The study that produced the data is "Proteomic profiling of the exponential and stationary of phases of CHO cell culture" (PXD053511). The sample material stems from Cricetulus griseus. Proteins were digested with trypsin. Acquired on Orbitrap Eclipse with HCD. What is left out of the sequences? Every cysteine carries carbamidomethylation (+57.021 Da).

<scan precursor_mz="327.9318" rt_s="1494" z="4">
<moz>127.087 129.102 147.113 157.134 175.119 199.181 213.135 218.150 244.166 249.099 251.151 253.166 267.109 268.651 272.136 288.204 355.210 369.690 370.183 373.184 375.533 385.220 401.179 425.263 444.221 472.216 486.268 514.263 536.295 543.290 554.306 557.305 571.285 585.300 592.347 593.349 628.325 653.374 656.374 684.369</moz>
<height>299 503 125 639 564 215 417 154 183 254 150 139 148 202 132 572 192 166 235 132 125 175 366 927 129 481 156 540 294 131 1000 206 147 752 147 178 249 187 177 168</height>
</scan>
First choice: AIRDEAVEHIR 0.99
Modified residues: none
Chemical formula: C55H93N19O18
Monoisotopic mass: 1307.6946 Da
From protein: Complex I intermediate-associated protein 30, mitochondrial (Ndufaf1, G3H103)
Protein positions: 86-96
Stretches of unproven order: A1-I2, R3-E5
Ion assignments: 157.134 (a2); 175.119 (y1); 213.135 (y3(2+)); 249.099 (int. EH-18); 251.151 (int. HI); 267.109 (int. EH); 268.651 (y4-18(2+)); 272.136 (int. RD); 288.204 (y2); 369.690 (b7-17(2+)); 375.533 (y9(3+)); 385.220 (int. IRD); 401.179 (int. RDE); 425.263 (y3); 472.216 (int. RDEA); 514.263 (int. IRDE); 536.295 (y4-18); 554.306 (y4); 557.305 (a5); 585.300 (b5); 653.374 (y5)